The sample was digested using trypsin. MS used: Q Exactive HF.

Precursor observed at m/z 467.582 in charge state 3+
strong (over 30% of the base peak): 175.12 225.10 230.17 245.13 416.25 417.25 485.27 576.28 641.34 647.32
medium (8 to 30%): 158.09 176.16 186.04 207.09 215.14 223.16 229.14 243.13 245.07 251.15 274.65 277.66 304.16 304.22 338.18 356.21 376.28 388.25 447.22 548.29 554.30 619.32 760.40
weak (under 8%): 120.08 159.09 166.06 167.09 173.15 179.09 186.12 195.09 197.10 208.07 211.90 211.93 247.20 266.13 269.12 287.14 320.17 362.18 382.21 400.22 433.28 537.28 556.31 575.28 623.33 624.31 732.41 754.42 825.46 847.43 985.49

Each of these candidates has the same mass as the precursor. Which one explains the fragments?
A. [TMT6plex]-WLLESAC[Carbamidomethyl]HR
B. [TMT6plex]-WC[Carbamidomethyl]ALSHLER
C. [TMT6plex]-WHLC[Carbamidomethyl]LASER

[TMT6plex]-WC[Carbamidomethyl]ALSHLER (B). Matched b and y fragment ions: 3 for A, 14 for B and 4 for C.

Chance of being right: 0.99
Fragment annotation: 158.09: y1-NH3, 159.09: imm. W, 175.12: y1, 197.10: internal SH-CO, 207.09: internal SH-H2O, 215.14: internal LE-CO, 223.16: internal HL-CO, 225.10: internal SH, 230.17: whole tag, 243.13: internal LE, 251.15: internal HL, 277.66: y4^2+, 287.14: y2-NH3, 304.16: y2, 320.17: internal LSH-H2O, 338.18: internal LSH, 388.25: a1, 400.22: y3-NH3, 416.25: b1, 417.25: y3, 537.28: y4-NH3, 548.29: a2, 554.30: y4, 576.28: b2, 619.32: a3, 623.33: y5-H2O, 624.31: y5-NH3, 641.34: y5, 647.32: b3, 732.41: a4, 754.42: y6, 760.40: b4, 825.46: y7, 847.43: b5, 985.49: y8